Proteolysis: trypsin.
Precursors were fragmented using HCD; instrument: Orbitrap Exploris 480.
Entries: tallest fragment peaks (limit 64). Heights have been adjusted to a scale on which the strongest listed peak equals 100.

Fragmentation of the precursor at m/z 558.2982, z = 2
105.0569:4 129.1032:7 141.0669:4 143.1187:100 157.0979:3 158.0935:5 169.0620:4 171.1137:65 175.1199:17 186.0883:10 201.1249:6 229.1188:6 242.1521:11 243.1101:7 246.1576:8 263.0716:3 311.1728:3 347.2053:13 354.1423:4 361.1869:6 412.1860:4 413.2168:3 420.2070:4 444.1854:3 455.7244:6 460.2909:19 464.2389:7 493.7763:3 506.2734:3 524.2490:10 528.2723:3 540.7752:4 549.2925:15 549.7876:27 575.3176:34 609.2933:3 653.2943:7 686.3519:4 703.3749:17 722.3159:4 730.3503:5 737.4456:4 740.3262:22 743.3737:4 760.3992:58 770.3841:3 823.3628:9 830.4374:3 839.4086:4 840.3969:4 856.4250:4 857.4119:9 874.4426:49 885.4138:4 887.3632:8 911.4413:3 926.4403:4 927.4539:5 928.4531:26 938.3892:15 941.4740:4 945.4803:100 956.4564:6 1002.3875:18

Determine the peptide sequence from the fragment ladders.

Precursor m/z 558.2982, charge 2+, neutral mass 1114.582 Da.

y series, read from the C-terminus, starting from water plus a proton (19.018):
y1 175.1199: +156.1021 = R
y2 246.1576: +71.0377 = A
y3 347.2053: +101.0477 = T
y4 460.2909: +113.0856 = L/I
y5 575.3176: +115.0267 = D
y6 703.3749: +128.0573 = Q
y7 760.3992: +57.0243 = G
y8 874.4426: +114.0434 = N
y9 945.4803: +71.0377 = A
Gap from the last y ion to MH+: 170.11 = a gap, perhaps A + V, or G + L/I

b ladder, starting at 1.007 for a proton, read from the N-terminus:
b2 171.1137: +170.1064 = a gap, perhaps A + V, or G + L/I
b3 242.1521: +71.0384 = A
b5 413.2168: +171.0647 = a gap, perhaps G + N
b? 941.4740: +528.2572 = an unassigned stretch
MH+ - H2O - last b ion: 156.10 = R

These steps get as far as [gap 170.1064]ANGQDLTAR, leaving the gaps open. Read L as L or I.

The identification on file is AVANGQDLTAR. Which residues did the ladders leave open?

170.1064: AV, 170.106 by calculation
Calculated mass 1114.573 Da; observed 1114.582 Da.

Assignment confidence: firm
Identified fragments: a2 143.1187, y1-NH3 158.0935, b2 171.1137, y1 175.1199, AN internal 186.0883, b3 242.1521, ANG internal 243.1101, y2 246.1576, y3 347.2053, b5 413.2168, y4 460.2909, y9-H2O++ 464.2389, b6-NH3 524.2490, parent-H2O++ 549.2925, parent-NH3++ 549.7876, y5 575.3176, y6-NH3 686.3519, y6 703.3749, y7-NH3 743.3737, y7 760.3992, y8-H2O 856.4250, y8-NH3 857.4119, y8 874.4426, y9-NH3 928.4531, b10 941.4740, y9 945.4803
Likely interfering peptide: IDM(ox)SEYGER, charge 2, m/z 558.24; its peaks: b2 229.1188, y3 361.1869, y5 653.2943, y6 740.3262, y7 887.3632, y8 1002.3875